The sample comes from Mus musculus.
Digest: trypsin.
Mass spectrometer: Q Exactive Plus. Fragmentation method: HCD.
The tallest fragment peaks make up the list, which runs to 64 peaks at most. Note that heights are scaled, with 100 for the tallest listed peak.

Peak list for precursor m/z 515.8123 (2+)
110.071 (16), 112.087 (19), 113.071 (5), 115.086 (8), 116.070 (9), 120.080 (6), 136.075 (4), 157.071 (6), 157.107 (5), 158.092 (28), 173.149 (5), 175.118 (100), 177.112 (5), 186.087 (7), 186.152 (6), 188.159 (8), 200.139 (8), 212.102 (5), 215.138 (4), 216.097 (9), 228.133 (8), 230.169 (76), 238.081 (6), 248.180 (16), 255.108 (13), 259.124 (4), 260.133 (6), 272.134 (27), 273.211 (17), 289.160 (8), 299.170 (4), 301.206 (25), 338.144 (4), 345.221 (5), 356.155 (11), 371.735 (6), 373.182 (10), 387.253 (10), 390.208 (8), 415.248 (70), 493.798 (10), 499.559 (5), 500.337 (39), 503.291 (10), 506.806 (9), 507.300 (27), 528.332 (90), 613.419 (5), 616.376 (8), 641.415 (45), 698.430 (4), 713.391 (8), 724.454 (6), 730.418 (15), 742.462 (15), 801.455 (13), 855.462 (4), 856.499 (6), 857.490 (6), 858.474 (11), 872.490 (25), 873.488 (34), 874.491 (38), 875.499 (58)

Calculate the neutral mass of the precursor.
First m/z − 1.00728, then × 2: 1029.610 Da.

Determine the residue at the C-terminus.
Arginine (R).

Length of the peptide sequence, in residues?
Residues: 7.

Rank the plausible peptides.
1. [+229.1629]-ANILTNR (confident, 99%)

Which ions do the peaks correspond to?
imm. R-NH3: 112.087
y1-H2O: 157.107
y1-NH3: 158.092
y1: 175.118
internal NI-CO: 200.139
internal LT: 215.138
internal TN: 216.097
internal NI: 228.133
intact tag: 230.169
y2-NH3: 272.134
a1: 273.211
y2: 289.160
b1: 301.206
y3-NH3: 373.182
a2: 387.253
y3: 390.208
b2: 415.248
a3: 500.337
y4: 503.291
prec-H2O++: 506.806
prec-NH3++: 507.300
b3: 528.332
a4: 613.419
y5: 616.376
b4: 641.415
y6-NH3: 713.391
b5-H2O: 724.454
y6: 730.418
b5: 742.462
b6: 856.499

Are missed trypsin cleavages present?
No missed sites.

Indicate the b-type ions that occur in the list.
b1, b2, b3, b4, b5 and b6.

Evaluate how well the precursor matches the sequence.
theoretical_mz=515.8140; error=-3.2 ppm.